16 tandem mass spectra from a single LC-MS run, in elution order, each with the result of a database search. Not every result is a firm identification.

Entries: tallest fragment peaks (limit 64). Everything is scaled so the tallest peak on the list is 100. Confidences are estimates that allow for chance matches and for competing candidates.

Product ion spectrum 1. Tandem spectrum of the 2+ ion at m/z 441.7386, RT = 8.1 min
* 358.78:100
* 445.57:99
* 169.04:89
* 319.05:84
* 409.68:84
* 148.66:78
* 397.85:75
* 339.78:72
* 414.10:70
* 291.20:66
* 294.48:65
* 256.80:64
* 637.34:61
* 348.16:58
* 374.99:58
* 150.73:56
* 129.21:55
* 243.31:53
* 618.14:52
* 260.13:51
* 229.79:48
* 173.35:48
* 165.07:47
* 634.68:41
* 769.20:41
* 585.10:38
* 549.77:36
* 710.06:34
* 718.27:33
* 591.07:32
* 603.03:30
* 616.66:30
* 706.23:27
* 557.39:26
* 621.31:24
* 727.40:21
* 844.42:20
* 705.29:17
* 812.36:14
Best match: no peptide assigned

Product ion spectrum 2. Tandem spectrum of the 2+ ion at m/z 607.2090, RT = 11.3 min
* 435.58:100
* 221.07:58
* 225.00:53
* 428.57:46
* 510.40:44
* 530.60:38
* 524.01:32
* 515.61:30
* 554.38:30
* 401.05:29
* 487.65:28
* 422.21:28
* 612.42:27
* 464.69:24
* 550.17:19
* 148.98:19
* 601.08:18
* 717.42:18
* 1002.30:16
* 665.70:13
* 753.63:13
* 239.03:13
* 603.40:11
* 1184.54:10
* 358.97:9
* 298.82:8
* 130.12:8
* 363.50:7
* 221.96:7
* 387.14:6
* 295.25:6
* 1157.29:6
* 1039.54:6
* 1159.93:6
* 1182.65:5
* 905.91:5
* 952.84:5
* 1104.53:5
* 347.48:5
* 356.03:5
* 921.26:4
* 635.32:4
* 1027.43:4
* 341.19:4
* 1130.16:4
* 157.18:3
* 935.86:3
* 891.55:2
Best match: unidentified

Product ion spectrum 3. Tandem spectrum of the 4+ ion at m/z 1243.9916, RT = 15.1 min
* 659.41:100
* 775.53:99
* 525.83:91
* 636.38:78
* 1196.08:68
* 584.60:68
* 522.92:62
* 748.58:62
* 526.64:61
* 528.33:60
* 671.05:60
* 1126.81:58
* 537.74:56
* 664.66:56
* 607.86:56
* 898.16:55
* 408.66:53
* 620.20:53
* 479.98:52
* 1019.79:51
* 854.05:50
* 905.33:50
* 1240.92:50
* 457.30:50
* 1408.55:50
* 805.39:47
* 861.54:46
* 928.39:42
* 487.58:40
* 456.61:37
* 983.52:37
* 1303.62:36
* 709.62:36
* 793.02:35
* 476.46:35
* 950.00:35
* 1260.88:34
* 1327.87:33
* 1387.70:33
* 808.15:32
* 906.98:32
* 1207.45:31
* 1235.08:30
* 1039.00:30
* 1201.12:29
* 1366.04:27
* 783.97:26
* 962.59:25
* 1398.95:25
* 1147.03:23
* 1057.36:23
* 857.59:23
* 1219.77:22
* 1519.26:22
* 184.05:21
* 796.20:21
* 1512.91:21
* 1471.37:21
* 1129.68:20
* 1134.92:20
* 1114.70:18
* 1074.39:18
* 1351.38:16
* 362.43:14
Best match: no confident match

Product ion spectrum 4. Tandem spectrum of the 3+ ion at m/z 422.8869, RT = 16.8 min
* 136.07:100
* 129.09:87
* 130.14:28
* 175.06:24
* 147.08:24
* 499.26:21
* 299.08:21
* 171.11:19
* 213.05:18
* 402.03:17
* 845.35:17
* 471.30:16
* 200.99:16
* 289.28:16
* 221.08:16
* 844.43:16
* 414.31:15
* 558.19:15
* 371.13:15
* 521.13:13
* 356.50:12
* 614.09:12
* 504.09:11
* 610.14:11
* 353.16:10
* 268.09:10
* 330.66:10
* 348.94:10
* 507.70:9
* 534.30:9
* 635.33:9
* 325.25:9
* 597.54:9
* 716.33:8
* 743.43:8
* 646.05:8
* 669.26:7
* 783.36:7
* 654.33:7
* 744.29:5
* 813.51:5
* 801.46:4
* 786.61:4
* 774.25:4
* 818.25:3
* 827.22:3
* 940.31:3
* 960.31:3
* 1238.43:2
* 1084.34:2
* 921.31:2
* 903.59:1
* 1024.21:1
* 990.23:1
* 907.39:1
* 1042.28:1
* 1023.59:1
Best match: no reliable match

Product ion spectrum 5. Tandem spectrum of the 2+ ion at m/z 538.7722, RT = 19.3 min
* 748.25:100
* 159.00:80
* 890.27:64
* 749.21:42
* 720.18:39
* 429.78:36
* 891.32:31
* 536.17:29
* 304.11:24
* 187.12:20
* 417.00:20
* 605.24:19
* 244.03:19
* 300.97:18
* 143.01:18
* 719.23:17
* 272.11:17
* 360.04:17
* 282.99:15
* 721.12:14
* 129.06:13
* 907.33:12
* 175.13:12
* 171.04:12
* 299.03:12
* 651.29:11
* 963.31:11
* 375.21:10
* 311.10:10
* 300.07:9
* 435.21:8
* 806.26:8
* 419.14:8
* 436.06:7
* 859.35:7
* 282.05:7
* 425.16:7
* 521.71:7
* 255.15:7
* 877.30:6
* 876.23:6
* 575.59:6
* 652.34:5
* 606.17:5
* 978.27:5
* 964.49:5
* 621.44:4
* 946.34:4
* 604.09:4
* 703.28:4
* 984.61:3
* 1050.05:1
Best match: LSQPDTYPR (0.99)
Chemical formula: C47H73N13O16
Precursor error: +0.0 ppm
Fragment matches:
175.13,y1
255.15,y2-NH3
272.11,y2
300.97,a3
311.10,b3-H2O
429.78,y7-H2O(2+)
435.21,y3
536.17,y4
651.29,y5
652.34,y5+i
748.25,y6
749.21,y6+i
859.35,y7-NH3
876.23,y7
946.34,y8-NH3
963.31,y8
964.49,y8+i

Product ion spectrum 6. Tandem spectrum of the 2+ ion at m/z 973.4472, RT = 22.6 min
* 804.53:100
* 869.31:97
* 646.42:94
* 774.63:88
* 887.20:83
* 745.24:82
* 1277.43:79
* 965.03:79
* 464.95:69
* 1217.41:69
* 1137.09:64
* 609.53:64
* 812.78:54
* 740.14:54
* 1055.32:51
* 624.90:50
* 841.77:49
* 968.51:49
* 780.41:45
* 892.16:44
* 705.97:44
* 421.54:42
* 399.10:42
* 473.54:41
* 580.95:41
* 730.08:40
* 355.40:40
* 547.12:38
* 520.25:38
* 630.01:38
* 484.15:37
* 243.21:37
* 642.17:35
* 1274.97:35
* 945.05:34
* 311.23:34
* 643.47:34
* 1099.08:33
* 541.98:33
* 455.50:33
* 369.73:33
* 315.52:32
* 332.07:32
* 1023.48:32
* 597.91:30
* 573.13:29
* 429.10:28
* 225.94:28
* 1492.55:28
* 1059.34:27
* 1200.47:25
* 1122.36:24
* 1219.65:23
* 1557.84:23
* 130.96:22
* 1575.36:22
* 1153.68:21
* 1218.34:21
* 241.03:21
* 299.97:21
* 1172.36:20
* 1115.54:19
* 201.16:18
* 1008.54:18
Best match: NQEENIYSVPHDSTQGK (0.90)
Chemical formula: C81H124N24O32
Precursor error: -0.8 ppm
Fragment matches:
225.94,b2-NH3
243.21,b2
332.07,y3
484.15,b4-NH3
520.25,y5
597.91,b5-NH3
869.31,y8
968.51,y9
1055.32,y10
1059.34,b9-H2O
1200.47,y11-H2O

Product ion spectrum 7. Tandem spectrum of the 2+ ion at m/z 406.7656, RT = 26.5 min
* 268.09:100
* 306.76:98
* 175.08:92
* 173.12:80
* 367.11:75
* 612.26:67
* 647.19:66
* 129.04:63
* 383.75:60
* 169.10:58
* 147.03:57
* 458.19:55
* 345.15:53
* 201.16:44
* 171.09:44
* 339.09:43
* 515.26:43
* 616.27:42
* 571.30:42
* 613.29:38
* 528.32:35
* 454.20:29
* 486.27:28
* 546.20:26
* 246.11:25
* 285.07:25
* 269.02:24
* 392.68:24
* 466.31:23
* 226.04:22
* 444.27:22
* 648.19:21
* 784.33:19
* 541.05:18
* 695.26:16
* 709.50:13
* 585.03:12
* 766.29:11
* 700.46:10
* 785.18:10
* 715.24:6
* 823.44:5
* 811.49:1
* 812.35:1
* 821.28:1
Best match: ISPAVVVK (0.95)
Chemical formula: C38H69N9O10
Precursor error: -0.1 ppm
Fragment matches:
129.04,y1-H2O
147.03,y1
173.12,a2
201.16,b2
246.11,y2
306.76,y6(2+)
345.15,y3
444.27,y4
515.26,y5
612.26,y6

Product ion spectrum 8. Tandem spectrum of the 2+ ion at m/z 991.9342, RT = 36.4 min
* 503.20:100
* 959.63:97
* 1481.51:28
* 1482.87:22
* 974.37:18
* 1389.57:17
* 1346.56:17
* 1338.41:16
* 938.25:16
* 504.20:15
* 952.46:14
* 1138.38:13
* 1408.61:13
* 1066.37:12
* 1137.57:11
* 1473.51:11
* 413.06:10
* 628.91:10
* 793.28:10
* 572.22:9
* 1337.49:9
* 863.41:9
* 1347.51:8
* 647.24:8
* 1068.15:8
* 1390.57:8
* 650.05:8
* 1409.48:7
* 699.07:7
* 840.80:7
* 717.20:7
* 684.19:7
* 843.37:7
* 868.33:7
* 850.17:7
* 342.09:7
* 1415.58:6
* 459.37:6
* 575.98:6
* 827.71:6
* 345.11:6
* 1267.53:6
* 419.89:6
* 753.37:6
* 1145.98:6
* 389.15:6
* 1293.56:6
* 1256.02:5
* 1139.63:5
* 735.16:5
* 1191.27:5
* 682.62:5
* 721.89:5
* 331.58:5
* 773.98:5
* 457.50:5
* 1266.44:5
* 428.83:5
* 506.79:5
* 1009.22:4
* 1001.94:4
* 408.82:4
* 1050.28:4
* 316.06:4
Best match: SQEETAAEAGAAFGQSDDAK (0.90)
Chemical formula: C80H123N23O36
Precursor error: +1.9 ppm
Fragment matches:
316.06,y3-NH3
345.11,b3
717.20,b7
938.25,y9
974.37,b10
1066.37,y11
1137.57,y12
1266.44,y13
1337.49,y14
1408.61,y15
1409.48,y15+i

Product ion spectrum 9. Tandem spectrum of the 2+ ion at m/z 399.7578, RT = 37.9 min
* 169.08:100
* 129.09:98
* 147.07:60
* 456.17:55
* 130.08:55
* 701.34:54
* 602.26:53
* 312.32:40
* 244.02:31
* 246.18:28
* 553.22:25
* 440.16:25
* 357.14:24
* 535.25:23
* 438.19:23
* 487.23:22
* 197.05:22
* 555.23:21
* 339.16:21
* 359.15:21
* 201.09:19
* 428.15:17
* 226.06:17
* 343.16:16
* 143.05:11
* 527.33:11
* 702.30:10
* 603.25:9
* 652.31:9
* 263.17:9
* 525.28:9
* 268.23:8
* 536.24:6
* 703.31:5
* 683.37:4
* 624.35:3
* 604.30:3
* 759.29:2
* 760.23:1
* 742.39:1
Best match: no confident match

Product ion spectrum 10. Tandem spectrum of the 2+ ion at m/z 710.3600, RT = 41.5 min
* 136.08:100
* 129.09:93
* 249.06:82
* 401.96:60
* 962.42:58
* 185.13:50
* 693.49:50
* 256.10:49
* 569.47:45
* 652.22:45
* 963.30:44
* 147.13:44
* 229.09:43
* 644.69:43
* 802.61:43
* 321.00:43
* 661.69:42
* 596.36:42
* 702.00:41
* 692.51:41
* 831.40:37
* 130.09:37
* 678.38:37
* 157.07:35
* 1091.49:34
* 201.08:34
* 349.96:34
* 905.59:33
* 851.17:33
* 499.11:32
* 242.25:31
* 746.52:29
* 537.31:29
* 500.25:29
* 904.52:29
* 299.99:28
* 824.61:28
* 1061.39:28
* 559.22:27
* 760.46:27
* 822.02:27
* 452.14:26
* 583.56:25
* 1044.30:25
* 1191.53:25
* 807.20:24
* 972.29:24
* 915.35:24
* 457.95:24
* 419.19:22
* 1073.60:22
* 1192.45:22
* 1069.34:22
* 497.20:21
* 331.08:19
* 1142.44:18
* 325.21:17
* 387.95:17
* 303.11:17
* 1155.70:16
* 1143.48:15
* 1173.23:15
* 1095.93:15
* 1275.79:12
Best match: DLTQMADEQLKK (0.85)
Chemical formula: C59H102N16O22S
Precursor error: -1.5 ppm
Fragment matches:
129.09,y1-H2O
147.13,y1
201.08,a2
229.09,b2
457.95,b4
596.36,y10(2+)
760.46,y6
831.40,y7
904.52,b8
962.42,y8
963.30,y8+i
1191.53,y10
1192.45,y10+i

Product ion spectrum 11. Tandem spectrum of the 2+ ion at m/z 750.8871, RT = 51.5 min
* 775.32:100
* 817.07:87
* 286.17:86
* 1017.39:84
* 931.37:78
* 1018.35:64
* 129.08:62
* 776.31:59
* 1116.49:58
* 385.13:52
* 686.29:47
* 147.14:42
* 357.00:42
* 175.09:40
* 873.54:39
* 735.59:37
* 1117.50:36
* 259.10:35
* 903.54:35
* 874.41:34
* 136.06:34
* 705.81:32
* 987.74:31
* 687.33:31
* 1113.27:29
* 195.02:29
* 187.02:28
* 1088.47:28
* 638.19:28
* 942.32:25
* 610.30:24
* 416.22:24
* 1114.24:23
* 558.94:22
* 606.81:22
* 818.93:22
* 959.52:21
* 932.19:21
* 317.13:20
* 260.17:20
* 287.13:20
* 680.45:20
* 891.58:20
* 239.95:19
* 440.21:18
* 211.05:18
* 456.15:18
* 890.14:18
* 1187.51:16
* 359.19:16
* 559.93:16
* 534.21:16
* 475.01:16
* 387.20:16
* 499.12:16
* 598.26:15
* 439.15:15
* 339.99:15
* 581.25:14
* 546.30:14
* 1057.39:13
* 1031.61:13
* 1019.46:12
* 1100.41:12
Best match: VGEVVNQPMMVAAR (0.99)
Chemical formula: C63H109N19O19S2
Precursor error: +0.5 ppm
Fragment matches:
129.08,a2
175.09,y1
286.17,b3
317.13,y3
385.13,b4
416.22,y4
456.15,a5
558.94,y10(2+)
581.25,b6-NH3
598.26,b6
775.32,y7
776.31,y7+i
903.54,y8
1017.39,y9
1018.35,y9+i
1116.49,y10
1117.50,y10+i

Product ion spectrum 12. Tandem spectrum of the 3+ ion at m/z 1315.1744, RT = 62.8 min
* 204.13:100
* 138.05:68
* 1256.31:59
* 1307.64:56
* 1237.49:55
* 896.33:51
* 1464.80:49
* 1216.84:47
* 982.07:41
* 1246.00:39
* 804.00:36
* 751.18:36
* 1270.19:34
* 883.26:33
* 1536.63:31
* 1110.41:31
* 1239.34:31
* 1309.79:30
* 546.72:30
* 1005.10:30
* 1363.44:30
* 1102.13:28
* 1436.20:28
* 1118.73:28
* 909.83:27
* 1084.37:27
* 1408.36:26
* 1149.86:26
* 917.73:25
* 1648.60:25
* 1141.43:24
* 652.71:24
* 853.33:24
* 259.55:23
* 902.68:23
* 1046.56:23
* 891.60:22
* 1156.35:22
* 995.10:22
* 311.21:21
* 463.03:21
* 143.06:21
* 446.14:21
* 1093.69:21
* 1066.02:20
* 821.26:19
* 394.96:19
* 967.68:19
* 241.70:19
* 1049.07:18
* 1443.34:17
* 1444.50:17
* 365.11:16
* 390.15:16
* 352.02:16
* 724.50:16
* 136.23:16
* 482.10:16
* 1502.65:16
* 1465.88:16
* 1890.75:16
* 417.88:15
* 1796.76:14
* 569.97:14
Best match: not identified

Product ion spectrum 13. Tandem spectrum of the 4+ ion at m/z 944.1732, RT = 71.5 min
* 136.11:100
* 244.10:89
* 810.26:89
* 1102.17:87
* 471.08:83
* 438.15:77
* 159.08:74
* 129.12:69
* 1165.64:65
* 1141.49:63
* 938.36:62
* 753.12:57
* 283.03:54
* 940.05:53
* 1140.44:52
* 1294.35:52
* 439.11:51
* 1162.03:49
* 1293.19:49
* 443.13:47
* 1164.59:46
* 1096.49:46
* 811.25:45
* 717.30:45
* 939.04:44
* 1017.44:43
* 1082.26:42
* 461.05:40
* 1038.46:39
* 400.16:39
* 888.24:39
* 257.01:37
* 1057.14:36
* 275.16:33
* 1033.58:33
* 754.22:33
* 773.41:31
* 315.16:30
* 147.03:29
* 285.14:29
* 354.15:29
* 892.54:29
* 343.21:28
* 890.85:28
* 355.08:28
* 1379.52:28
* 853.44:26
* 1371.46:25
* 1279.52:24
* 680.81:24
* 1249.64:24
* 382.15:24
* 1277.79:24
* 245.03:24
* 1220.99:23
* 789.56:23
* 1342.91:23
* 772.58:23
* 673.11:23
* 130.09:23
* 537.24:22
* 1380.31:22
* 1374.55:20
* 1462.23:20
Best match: not identified

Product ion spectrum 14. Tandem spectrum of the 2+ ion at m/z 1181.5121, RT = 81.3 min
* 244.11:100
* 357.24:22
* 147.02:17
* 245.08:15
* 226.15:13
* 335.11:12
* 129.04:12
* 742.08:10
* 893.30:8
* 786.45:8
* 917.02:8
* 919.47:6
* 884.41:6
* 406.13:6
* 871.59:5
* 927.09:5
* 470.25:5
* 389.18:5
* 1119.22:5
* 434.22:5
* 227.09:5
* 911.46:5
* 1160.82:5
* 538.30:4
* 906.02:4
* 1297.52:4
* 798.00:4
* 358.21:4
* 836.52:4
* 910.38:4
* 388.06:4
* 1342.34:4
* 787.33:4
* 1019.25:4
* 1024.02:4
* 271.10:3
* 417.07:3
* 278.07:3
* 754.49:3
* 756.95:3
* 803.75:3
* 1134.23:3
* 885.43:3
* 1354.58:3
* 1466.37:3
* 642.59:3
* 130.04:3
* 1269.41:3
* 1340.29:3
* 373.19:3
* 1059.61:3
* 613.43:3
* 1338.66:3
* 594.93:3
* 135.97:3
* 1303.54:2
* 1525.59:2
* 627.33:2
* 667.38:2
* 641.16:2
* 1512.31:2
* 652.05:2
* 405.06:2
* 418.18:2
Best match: no reliable match

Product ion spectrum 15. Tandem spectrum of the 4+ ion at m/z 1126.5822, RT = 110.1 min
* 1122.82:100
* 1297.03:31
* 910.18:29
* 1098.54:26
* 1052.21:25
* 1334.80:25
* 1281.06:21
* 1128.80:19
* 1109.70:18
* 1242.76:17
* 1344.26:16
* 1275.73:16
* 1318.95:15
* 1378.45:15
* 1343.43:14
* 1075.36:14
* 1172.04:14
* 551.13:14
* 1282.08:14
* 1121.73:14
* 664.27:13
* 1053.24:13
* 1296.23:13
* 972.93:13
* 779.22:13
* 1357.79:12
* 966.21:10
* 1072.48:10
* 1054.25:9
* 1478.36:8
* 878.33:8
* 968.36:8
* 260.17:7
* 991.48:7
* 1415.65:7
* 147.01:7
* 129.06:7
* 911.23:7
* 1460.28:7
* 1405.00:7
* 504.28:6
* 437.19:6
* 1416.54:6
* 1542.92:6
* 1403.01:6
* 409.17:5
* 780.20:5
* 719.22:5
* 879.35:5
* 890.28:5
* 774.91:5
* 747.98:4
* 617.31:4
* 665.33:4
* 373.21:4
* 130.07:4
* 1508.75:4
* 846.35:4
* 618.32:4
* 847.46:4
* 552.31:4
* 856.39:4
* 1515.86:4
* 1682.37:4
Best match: unknown

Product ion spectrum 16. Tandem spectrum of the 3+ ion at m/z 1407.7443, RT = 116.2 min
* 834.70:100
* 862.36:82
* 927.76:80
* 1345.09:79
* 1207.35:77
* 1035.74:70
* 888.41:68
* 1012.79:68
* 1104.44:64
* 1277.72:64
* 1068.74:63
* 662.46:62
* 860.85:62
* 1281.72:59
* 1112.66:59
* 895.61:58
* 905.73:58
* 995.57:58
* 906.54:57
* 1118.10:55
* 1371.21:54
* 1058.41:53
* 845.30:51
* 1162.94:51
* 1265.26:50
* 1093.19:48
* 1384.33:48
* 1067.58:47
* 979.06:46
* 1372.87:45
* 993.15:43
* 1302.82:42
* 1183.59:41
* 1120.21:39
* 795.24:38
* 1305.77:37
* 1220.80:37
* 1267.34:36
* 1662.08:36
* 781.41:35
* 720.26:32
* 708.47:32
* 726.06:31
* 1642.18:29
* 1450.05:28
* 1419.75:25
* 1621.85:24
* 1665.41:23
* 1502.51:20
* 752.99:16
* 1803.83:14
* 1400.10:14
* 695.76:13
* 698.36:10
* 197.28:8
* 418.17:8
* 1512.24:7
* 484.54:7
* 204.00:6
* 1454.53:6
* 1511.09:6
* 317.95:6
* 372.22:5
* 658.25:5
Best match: not identified

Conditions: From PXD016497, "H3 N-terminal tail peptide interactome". Species of origin: Xenopus laevis. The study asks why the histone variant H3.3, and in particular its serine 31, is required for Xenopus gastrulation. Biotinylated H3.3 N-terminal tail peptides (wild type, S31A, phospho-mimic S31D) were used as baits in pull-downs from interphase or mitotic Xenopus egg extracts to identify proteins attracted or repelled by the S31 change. Recorded for this sample: material: egg extract; extract: biotinylated H3.3 N-terminal tail peptide pull-down, streptavidin beads. The protease here was trypsin. The mass spectrometer used was Orbitrap Fusion, with HCD as the fragmentation method. MS2 resolution: low (0.5 m/z tolerance).